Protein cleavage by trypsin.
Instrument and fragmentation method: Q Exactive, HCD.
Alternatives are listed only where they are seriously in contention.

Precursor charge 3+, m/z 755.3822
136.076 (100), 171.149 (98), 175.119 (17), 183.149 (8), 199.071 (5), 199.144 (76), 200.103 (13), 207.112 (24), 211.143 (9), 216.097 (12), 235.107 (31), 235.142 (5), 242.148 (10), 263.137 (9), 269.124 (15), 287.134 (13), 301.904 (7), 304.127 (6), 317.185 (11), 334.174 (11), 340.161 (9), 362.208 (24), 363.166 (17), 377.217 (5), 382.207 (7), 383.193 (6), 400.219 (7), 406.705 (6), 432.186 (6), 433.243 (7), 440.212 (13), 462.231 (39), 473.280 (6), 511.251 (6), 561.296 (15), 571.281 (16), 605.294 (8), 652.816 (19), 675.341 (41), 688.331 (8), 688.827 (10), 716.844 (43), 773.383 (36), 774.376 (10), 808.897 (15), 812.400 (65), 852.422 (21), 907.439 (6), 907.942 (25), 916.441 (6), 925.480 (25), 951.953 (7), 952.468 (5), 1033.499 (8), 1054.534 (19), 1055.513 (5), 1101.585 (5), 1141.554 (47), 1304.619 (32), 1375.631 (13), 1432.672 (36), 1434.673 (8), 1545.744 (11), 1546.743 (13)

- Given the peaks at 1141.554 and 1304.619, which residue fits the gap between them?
  Gap of 163.065 observed, consistent with residue mass 163.063 for tyrosine (Y).

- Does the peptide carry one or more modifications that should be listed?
  No modification to report.

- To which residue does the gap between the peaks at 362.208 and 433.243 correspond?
  The step is 71.035; alanine (A) has residue mass 71.037 and matches it.

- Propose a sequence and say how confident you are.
    VVYAQSALGAYSEIHNVSAER 99%

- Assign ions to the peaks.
  136.076 -> imm Y; 171.149 -> a2; 199.144 -> b2; 812.400 -> y7; 1141.554 -> y10; 716.844 -> y13^2; 675.341 -> y6; 462.231 -> y4; 1432.672 -> y13; 773.383 -> y14^2; 1304.619 -> y11; 235.107 -> int. YA; 907.942 -> y17-NH3^2; 925.480 -> y8; 362.208 -> b3; 207.112 -> int. YA-CO; 852.422 -> b16^2; 652.816 -> y11^2; 1054.534 -> y9; 363.166 -> int. YAQ; 175.119 -> y1; 571.281 -> y10^2; 808.897 -> y15^2; 561.296 -> b5; 287.134 -> y2-NH3; 200.103 -> int. AQ; 1546.743 -> y14 13C; 216.097 -> int. QS; 1545.744 -> y14; 334.174 -> int. VYA; 688.827 -> y12^2 13C; 242.148 -> int. ALG; 263.137 -> int. VY; 1033.499 -> y19^2; 688.331 -> y12^2; 400.219 -> int. QSAL; 951.953 -> y18^2; 433.243 -> b4; 907.439 -> y17-H2O^2; 916.441 -> y17^2; 406.705 -> y7^2; 235.142 -> int. VY-CO

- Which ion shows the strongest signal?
  What appears at m/z 136.076 is imm Y, namely the immonium ion of tyrosine.

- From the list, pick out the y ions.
  y1, y4, y6, y7, y8, y9, y10, y11, y12, y13, y14, y15, y17, y18 and y19.